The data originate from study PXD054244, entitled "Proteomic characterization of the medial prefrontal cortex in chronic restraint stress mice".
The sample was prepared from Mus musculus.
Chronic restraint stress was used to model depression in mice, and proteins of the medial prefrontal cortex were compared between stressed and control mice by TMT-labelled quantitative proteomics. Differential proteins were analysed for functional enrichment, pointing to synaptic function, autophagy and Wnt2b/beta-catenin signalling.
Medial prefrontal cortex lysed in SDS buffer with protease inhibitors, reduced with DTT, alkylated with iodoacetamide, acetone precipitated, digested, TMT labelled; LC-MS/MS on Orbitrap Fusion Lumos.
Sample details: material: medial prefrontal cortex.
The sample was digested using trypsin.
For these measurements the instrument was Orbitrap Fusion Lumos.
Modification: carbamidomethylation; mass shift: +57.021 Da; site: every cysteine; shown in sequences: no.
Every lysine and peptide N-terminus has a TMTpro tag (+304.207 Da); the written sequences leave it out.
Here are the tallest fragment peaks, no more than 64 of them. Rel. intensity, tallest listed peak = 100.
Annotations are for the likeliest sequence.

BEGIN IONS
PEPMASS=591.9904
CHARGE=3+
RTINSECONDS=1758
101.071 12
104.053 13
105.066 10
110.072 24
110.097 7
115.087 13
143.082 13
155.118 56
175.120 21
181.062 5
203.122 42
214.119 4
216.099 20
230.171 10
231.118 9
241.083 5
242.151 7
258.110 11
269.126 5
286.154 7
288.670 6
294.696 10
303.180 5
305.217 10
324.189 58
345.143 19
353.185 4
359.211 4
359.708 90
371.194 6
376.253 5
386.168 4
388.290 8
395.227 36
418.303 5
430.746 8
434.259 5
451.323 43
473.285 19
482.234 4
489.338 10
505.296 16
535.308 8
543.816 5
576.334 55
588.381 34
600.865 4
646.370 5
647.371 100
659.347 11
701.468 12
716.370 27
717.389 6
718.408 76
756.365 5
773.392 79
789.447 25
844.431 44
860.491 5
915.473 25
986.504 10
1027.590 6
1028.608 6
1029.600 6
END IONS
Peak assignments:
* 451.32 = y1
* 376.25 = b1
* 505.30 = b2
* 576.33 = b3
* 101.07 = Q immonium
* 104.05 = M immonium
* 305.22 = cleaved tag
Likeliest peptide: AEAEM(ox)LETQK (90%)
Modified residues: oxidation on M5
Formula: C63[13C]14H130N14[15N]4O26S
Monoisotopic mass: 1772.9475 Da
Precursor error: +1.0 ppm
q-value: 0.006
Protein: EH domain-binding protein 1-like protein 1 (Ehbp1l1, Q99MS7)
Species: Mus musculus
Neutral mass: 1772.949 Da
Probable co-eluting peptide: AEAAAAAAAGGGEGLQR (3+), giving y1 175.12, y2 303.18, y4 473.29, b4 647.37, y6 659.35, y7 716.37, b5 718.41, y8 773.39, b6 789.45, y9 844.43, y10 915.47, y11 986.50